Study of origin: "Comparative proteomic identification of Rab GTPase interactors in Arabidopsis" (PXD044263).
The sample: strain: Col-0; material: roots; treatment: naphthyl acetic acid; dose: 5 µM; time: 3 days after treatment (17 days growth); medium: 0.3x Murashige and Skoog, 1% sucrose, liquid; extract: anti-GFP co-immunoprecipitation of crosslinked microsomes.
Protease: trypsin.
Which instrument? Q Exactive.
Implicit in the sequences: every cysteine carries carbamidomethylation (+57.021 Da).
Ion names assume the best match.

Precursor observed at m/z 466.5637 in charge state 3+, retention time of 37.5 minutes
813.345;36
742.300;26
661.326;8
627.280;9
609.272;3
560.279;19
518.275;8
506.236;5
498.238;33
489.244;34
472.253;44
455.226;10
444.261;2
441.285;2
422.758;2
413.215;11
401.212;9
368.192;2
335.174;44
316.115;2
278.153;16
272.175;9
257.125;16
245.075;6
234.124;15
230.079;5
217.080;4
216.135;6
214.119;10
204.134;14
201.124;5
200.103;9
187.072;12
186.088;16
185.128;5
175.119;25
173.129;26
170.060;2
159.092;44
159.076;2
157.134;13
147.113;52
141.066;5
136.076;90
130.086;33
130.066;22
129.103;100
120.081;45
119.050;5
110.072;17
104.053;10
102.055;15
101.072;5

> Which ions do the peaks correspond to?
- 101.072: imm. Q
- 102.055: imm. E
- 104.053: imm. M
- 129.103: y1-H2O
- 130.086: y1-NH3
- 136.076: imm. Y
- 147.113: y1
- 157.134: internal-AL-CO
- 159.076: internal-AD-CO
- 185.128: internal-AL
- 186.088: internal-GQ
- 187.072: internal-AD
- 200.103: internal-QA
- 216.135: b2
- 217.080: internal-DE-CO
- 245.075: internal-DE
- 257.125: internal-GQA
- 278.153: y2
- 316.115: internal-ADE
- 335.174: y3
- 401.212: b4
- 455.226: b5-NH3
- 472.253: b5
- 498.238: y4
- 609.272: y5-H2O
- 627.280: y5
- 742.300: y6
- 813.345: y7

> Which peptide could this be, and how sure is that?
SKGQALADEYGMK (0.99)

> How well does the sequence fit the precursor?
The calculated value is m/z 466.5625, and the resulting error is +2.6 ppm.

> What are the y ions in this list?
y1, y2, y3, y4, y5, y6 and y7.